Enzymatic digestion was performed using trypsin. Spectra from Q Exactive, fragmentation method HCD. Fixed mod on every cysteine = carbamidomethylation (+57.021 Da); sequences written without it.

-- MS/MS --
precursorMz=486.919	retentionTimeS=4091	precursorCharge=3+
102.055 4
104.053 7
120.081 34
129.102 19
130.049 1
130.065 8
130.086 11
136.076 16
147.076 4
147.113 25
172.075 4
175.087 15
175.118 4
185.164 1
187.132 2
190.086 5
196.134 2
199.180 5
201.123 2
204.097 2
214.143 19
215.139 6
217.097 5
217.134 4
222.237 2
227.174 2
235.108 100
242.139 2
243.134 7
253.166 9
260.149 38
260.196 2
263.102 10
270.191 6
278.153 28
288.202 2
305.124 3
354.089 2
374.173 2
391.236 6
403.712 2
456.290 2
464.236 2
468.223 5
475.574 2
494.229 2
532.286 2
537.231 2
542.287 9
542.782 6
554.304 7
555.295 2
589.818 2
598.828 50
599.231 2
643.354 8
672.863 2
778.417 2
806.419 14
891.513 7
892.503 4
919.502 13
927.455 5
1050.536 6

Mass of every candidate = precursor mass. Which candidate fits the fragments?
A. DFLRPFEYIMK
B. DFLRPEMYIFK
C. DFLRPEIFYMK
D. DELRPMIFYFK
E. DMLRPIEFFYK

Pick A, DFLRPFEYIMK. Matched fragment ions of the b and y series: 10 for A, 7 for B, 8 for C, 1 for D and 1 for E.

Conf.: very high
Labelled peaks: Imm-E = 102.055; Imm-M = 104.053; Imm-F = 120.081; y1-H2O = 129.102; y1-NH3 = 130.086; Imm-Y = 136.076; y1 = 147.113; a2 = 235.108; b2 = 263.102; int(LR) = 270.191; y2 = 278.153; int(PFE) = 374.173; y3 = 391.236; y7++ = 464.236; b4 = 532.286; int(PFEY) = 537.231; y8++ = 542.287; y4 = 554.304; y9-H2O++ = 589.818; y9++ = 598.828; y7 = 927.455